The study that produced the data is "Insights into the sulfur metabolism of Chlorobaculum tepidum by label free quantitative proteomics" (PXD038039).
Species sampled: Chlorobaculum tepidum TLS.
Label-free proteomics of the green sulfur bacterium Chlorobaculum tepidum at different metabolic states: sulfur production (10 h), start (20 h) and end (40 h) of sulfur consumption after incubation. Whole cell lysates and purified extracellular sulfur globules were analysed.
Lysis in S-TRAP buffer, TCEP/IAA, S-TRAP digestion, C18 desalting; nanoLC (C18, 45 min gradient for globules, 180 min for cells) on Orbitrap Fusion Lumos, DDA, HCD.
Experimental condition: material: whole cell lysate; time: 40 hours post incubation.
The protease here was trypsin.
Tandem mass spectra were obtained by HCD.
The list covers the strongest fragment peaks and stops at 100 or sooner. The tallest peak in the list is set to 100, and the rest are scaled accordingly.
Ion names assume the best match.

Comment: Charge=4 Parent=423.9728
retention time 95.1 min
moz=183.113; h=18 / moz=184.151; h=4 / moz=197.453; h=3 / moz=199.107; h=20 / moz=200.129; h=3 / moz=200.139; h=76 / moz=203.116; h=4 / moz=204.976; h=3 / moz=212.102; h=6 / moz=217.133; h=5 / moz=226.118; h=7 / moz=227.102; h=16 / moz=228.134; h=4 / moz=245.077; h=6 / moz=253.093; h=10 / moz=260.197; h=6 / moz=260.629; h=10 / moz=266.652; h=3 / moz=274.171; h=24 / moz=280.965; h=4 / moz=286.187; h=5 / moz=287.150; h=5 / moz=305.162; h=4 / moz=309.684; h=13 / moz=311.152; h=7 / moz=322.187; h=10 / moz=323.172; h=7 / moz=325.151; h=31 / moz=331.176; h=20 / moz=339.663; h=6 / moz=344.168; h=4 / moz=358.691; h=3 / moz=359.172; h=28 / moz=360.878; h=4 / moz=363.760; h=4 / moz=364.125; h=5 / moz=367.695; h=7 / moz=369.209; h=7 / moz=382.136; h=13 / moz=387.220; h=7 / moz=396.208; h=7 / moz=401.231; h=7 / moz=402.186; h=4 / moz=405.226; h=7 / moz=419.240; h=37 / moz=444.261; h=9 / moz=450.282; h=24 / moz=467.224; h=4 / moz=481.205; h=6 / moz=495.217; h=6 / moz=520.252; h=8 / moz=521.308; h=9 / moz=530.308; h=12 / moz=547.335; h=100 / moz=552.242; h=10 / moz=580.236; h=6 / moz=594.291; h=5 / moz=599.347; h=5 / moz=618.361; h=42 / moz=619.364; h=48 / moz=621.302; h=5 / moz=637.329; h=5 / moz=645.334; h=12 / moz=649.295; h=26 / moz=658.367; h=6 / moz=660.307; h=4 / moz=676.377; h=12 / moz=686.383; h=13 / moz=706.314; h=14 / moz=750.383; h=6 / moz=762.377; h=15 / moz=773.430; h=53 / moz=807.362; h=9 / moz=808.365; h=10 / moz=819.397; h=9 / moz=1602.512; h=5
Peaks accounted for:
| m/z | ion |
|---|---|
| 217.133 | y3-NH3^2 |
| 226.118 | int. GPA |
| 228.134 | a3 |
| 274.171 | y4^2 |
| 286.187 | y2-NH3 |
| 339.663 | b7^2 |
| 364.125 | int. HDE-H2O |
| 382.136 | int. HDE |
| 387.220 | y6^2 |
| 401.231 | int. PFR |
| 405.226 | int. PAVH |
| 450.282 | y3 |
| 481.205 | int. VHDE |
| 495.217 | int. HDEI |
| 520.252 | int. PAVHD |
| 530.308 | y4-NH3 |
| 547.335 | y4 |
| 649.295 | int. PAVHDE |
| 658.367 | y5-H2O |
| 660.307 | b7-H2O |
| 676.377 | y5 |
| 773.430 | y6 |
| 807.362 | b8 |
Match: TGPAVHDEIPEPFRK, good
PTMs: none; Chemical formula: C76H117N21O23; Calculated mass: 1691.8631 Da; Matched intensity: 36%; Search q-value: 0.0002; Measured neutral mass: 1691.862 Da; Residues the ladder does not order: T1-D7, F13-K15